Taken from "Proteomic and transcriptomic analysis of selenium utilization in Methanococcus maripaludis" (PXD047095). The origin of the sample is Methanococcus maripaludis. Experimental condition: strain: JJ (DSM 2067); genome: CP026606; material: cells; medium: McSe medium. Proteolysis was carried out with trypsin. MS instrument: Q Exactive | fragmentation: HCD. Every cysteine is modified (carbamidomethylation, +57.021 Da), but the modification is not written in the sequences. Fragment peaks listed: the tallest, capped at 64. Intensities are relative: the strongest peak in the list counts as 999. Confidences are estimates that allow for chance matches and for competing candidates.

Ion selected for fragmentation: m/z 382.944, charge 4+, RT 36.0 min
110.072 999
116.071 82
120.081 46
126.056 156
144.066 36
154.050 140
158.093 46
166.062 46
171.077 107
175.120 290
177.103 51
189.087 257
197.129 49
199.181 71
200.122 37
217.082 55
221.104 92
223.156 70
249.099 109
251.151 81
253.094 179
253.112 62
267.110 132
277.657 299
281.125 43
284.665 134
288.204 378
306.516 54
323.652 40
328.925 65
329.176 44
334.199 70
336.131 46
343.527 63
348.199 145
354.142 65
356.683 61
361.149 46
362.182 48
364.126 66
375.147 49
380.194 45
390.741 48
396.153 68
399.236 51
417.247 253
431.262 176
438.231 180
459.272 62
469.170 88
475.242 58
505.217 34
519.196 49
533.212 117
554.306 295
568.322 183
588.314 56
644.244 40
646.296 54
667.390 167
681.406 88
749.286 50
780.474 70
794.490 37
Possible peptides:
1) SEHDE[Methyl]HLIHEIR - 80%
2) SEHD[Methyl]EHLIHEIR - 5%
The fragments leave the site open.
Fragment ions (top candidate):
Imm-H: 110.072
y_1-NH3: 158.093
y_1: 175.120
a_2: 189.087
y_3-H2O++: 200.122
b_2: 217.082
internal-HL-CO: 223.156
internal-EH-H2O: 249.099
internal-HL: 251.151
internal-HD: 253.094
internal-EH: 267.110
y_4++: 277.657
internal-E[Methyl]H: 281.125
y_2: 288.204
y_7+++: 306.516
y_10++++: 328.925
y_10++++ isotope: 329.176
y_5++: 334.199
b_3-H2O: 336.131
b_3: 354.142
internal-IHE-H2O: 362.182
b_6++: 375.147
internal-IHE: 380.194
y_6++: 390.741
internal-HDE[Methyl]: 396.153
y_3-H2O: 399.236
y_3: 417.247
y_10+++: 438.231
y_7++: 459.272
b_4: 469.170
internal-HDE[Methyl]H: 533.212
y_4: 554.306
y_9++: 588.314
y_5: 667.390
b_6: 749.286
y_6: 780.474